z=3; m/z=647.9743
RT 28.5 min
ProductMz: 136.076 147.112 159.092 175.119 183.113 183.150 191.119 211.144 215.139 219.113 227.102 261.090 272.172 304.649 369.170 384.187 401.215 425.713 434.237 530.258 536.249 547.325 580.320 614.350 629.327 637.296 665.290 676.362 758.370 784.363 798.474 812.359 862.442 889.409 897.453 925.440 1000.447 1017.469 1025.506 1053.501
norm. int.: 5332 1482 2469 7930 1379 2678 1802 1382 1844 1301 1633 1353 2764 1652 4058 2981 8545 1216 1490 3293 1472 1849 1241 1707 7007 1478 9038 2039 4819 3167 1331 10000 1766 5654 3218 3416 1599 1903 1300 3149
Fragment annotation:
175.12: y1 +R
401.22: y3 +PE
530.26: y4 +E
629.33: y5 +V
758.37: y6 +E
889.41: y7 +M
1017.47: y8 +Q
536.25: b4
665.29: b5 +E
812.36: b6 +F
925.44: b7 +L
1053.50: b8 +Q
384.19: y3-NH3
1000.45: y8-NH3
637.30: a5
784.36: a6
897.45: a7
1025.51: a8
227.10: int. EP
261.09: int. ME
136.08: Imm-Y
Top candidate: RSYEEFLQMEVEPER [very high, 99%]
Chemical formula: C84H128N22O29S; Theoretical neutral mass: 1940.8938 Da; Bond coverage: 10 of 14; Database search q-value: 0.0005; From protein: DNA-directed RNA polymerase subunit beta (rpoB, A0A0K2GAJ6); Protein's organism: Nitrospira moscoviensis

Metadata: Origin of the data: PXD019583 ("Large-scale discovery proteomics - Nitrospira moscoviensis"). Organism of origin: Nitrospira moscoviensis. Digest: trypsin. Analysis was carried out on Q Exactive.